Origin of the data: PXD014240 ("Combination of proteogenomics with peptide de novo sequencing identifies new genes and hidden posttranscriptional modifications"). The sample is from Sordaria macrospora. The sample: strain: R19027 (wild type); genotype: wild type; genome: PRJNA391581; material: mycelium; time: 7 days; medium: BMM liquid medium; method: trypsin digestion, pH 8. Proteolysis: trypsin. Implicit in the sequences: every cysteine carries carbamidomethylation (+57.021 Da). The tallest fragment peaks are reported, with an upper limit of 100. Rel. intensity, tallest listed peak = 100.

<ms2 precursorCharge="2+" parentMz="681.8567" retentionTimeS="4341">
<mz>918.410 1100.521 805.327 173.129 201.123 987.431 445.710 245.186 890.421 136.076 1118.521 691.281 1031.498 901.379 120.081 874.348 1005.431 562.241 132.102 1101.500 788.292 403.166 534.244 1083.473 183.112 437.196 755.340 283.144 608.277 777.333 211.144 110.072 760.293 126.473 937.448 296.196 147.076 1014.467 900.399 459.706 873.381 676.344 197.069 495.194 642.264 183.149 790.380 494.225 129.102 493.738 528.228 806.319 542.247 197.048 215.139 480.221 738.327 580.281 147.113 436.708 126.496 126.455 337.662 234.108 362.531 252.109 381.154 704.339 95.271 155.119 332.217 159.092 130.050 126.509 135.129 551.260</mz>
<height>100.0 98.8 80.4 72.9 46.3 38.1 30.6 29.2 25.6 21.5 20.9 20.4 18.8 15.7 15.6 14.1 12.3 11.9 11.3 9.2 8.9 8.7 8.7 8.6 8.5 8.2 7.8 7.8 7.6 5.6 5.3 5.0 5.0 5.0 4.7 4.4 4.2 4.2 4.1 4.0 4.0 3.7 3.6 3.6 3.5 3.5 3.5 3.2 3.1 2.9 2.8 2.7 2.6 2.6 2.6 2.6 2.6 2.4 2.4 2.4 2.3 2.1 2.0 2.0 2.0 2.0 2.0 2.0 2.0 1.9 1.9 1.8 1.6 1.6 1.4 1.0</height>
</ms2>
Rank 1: YFNHENIISIL [99%]
Modifications: none
Molecular formula: C64H95N15O18
Matched intensity: 71%
Cleavages seen: 7 of 10
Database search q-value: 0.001
Observed mass: 1361.699 Da
Peptide ends: one end was not made by the enzyme
Marked peaks: [(132.102, "y1"), (245.186, "y2"), (332.217, "y3"), (562.241, "b4"), (691.281, "b5"), (805.327, "b6"), (403.166, "b6 2+"), (918.410, "b7"), (459.706, "b7 2+"), (1031.498, "b8"), (1118.521, "b9"), (788.292, "b6-NH3"), (900.399, "b7-H2O"), (901.379, "b7-NH3"), (1014.467, "b8-NH3"), (1100.521, "b9-H2O"), (1101.500, "b9-NH3"), (551.260, "b9-NH3 2+"), (283.144, "a2"), (534.244, "a4"), (777.333, "a6"), (173.129, "internal IS-CO"), (183.112, "internal IS-H2O"), (201.123, "internal IS"), (252.109, "internal NH"), (381.154, "internal NHE"), (495.194, "internal NHEN"), (110.072, "imm H"), (120.081, "imm F"), (136.076, "imm Y")]